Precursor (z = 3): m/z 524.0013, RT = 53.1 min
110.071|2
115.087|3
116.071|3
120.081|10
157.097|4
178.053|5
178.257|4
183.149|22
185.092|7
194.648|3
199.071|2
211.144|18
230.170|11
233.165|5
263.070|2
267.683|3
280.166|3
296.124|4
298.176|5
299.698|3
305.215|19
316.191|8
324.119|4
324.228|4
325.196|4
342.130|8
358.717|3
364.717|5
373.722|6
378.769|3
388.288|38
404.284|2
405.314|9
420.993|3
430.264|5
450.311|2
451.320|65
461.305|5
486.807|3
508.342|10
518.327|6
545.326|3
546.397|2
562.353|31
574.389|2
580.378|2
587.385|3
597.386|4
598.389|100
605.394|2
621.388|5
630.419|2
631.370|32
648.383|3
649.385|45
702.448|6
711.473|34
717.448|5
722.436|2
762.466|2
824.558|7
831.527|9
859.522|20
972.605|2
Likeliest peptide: K[TMTpro]ESPLLFK[TMTpro]
Match probability: 0.75
Competing matches: [TMTpro]-KESPLLFK[TMTpro] [0.10]
The fragments leave the site open.
Protein match: Moesin (Msn, P26041)
Protein positions: 72-79
Measured neutral mass: 1568.982 Da
Fragment annotation (best match):
120.081,imm(F)
157.097,SP-CO internal
183.149,PL-CO internal
185.092,SP internal
211.144,PL internal
280.166,SPL-H2O internal
298.176,SPL internal
299.698,y2²⁺
305.215,intact tag
316.191,b3-H2O²⁺
324.228,PLL internal
325.196,b3²⁺
364.717,b4-H2O²⁺
373.722,b4²⁺
405.314,a1
430.264,b5²⁺
451.320,y1
461.305,y5²⁺
486.807,b6²⁺
518.327,precursor-NH3³⁺
545.326,b2-NH3
562.353,b2
580.378,y2-H2O
598.389,y2
621.388,a3
631.370,b3-H2O
649.385,b3
711.473,y3
824.558,y4
831.527,a5
859.522,b5
972.605,b6

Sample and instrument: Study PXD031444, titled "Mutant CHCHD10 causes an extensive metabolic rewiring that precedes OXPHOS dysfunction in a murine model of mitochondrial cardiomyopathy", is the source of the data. The sample was prepared from Mus musculus. The sample: material: heart. Digested with trypsin. Fragmentation by HCD; spectra measured on Orbitrap Fusion Lumos.